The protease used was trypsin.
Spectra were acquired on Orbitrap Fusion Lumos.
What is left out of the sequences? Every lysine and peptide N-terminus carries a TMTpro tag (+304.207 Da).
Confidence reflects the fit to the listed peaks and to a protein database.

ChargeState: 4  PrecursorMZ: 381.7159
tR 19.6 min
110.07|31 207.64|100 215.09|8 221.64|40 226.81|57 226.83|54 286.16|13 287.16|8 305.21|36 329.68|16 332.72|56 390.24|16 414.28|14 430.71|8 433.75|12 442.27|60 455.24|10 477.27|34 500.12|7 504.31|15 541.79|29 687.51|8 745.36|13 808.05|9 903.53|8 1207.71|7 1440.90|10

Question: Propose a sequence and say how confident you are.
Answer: HESSN[+0.9840]GKR, very strong, 99%

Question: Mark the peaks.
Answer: 110.07 -> imm. H, 221.64 -> b1^2+, 286.16 -> b2^2+, 305.21 -> tag ion, 329.68 -> b3^2+, 332.72 -> y3^2+, 390.24 -> y4^2+, 414.28 -> a1, 430.71 -> b5^2+, 433.75 -> y5^2+, 442.27 -> b1, 477.27 -> y6^2+, 541.79 -> y7^2+

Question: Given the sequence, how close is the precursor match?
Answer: The calculated m/z comes out at 381.7160, for an error of -0.3 ppm.

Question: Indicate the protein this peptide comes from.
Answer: Uncharacterized protein (Bd2932, Q6MJ51), residues 821 to 828.